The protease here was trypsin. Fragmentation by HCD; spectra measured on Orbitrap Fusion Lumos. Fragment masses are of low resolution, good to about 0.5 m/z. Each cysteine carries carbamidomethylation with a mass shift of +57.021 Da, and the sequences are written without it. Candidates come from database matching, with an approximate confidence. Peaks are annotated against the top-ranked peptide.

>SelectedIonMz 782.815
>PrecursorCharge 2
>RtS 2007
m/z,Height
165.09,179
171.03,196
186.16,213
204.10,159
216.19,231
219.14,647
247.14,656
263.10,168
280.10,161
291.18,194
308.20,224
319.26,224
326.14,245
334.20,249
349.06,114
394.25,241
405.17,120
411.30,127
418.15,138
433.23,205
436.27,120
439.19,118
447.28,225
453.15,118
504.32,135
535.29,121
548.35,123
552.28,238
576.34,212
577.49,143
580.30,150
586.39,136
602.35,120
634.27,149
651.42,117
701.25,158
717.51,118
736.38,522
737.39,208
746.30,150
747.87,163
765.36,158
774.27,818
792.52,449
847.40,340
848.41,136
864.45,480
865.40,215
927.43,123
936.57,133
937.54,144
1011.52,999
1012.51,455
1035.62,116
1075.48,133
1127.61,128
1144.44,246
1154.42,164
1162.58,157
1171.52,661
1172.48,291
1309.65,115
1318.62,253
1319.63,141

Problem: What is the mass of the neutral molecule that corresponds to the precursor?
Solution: 1563.615 Da, found by subtracting 1.00728 from the m/z and multiplying the difference by 2.

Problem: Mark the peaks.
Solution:
a2: 219.14
b2: 247.14
y3: 319.26
b3: 394.25
y4: 447.28
y5: 576.34
y9++: 586.39
b5: 701.25
y6: 736.38
y6 isotope: 737.39
prec-H2O++: 774.27
y7-NH3: 847.40
y7-NH3 isotope: 848.41
y7: 864.45
y7 isotope: 865.40
y8: 1011.52
y8 isotope: 1012.51
y9: 1171.52
y9 isotope: 1172.48
y10: 1318.62
y10 isotope: 1319.63

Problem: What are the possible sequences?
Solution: DMFCFQCEQTAK [99%]

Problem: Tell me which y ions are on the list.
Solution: y3, y4, y5, y6, y7, y8, y9 and y10.

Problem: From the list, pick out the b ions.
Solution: b2, b3 and b5.

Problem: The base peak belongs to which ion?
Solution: At m/z 1011.52 the ion is y8, which denotes the last 8 residues (FQCEQTAK), charge 1+.